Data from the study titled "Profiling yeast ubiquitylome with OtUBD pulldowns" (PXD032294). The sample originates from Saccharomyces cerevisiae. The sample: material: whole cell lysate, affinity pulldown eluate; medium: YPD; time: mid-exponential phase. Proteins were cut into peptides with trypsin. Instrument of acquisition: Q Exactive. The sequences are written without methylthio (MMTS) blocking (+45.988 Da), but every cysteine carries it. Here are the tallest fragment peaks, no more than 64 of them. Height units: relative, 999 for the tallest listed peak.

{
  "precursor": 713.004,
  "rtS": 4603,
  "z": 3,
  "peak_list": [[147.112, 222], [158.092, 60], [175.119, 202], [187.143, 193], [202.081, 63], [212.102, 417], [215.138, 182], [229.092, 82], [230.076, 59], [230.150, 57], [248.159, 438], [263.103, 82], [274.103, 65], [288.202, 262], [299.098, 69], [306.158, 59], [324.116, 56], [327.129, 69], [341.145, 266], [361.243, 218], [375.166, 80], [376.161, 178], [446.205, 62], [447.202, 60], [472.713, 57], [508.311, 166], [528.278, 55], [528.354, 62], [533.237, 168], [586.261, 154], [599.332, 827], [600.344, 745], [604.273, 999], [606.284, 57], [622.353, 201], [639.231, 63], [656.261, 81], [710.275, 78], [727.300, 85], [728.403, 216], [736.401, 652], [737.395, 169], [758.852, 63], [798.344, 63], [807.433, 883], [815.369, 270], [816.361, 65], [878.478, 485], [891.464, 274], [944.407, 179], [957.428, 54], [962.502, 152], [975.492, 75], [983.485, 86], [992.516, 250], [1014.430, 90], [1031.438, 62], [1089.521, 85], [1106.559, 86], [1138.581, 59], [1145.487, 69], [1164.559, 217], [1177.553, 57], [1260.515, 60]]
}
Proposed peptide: KMDASAPNESNNAANNFLTK [99%]
Chemical formula: C88H141N27O33S
Calculated monoisotopic mass: 2135.9906 Da
Cleavages seen: 16 of 19
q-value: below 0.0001
Source protein: Arrestin-related trafficking adapter 3 (ALY2, P47029)
Location: 125-144
Neutral mass: 2135.990 Da
Residues the ladder does not order: K1-D3, P7-N8
What each peak is: y1 at 147.112, internal LT-CO at 187.143, internal SN at 202.081, internal PN at 212.102, internal LT at 215.138, internal NN at 229.092, y2-H2O at 230.150, y2 at 248.159, internal DAS at 274.103, internal PNE at 341.145, y3 at 361.243, b3 at 375.166, internal NNF at 376.161, b4 at 446.205, b9^2+ at 472.713, y4 at 508.311, b5 at 533.237, b6-H2O at 586.261, b6 at 604.273, y5 at 622.353, internal PNESNN at 656.261, y6 at 736.401, y14-NH3^2+ at 758.852, b8-NH3 at 798.344, y7 at 807.433, b8 at 815.369, y8 at 878.478, b9 at 944.407, y9-NH3 at 975.492, y9 at 992.516, b10 at 1031.438, y10-NH3 at 1089.521, y10 at 1106.559, b11 at 1145.487